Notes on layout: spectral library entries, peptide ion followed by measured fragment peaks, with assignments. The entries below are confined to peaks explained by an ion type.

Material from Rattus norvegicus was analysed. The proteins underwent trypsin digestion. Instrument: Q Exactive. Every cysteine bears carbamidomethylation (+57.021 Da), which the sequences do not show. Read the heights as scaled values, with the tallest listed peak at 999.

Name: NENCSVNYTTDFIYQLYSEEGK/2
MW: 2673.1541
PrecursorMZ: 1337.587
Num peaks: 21
204.135 335 y2
226.084 224 b2-H2O
244.092 909 b2
275.079 275 internal NC
315.164 229 y3-H2O
333.179 231 y3
358.138 500 b3
462.218 202 y4
518.167 421 b4
549.253 928 y5
686.251 242 b6-H2O
712.312 999 y6
825.397 634 y7
936.415 209 y8-NH3
953.444 308 y8
1116.538 839 y9
1229.614 236 y10
1376.688 232 y11
1592.743 286 y13
1693.798 330 y14
1970.881 332 y16
Certainty: firm, 99%

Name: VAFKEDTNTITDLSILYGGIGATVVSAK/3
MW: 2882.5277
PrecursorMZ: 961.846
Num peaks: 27
120.080 702 F immonium
129.102 594 y1-H2O
130.086 142 y1-NH3
136.075 739 Y immonium
147.113 519 y1
171.112 277 b2
187.143 157 internal TI-CO
200.141 150 y2-H2O
201.123 473 y2-NH3
215.139 152 internal TI
218.149 119 y2
228.135 134 internal GGI
230.113 115 internal GAT
305.183 569 y3
330.164 149 internal ITD
404.252 527 y4
503.319 120 y5
604.359 161 y6
668.325 125 b12(2+)
732.426 846 y8
959.565 999 y11
988.482 160 b9-H2O
1006.473 152 b9
1119.581 289 b10
1122.619 742 y12
1235.688 407 y13
1335.659 125 b12
Certainty: firm, 99%

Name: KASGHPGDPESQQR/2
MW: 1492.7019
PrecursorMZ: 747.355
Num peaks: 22
175.118 93 y1
195.086 51 internal GH
235.117 26 internal HP
282.120 151 internal SGH
344.192 59 b4
353.154 96 internal ASGH
453.254 191 a5
463.238 103 b5-H2O
481.255 756 b5
518.267 136 y4
578.297 24 b6
683.308 23 y13(2+)
727.336 21 y6-NH3
732.330 22 b8-H2O
738.346 20 p-H2O(2+)
744.359 999 y6
750.348 405 b8
859.389 50 y7
916.404 68 y8
995.447 20 y9-H2O
1013.476 954 y9
1207.538 25 y11
Certainty: firm, 99%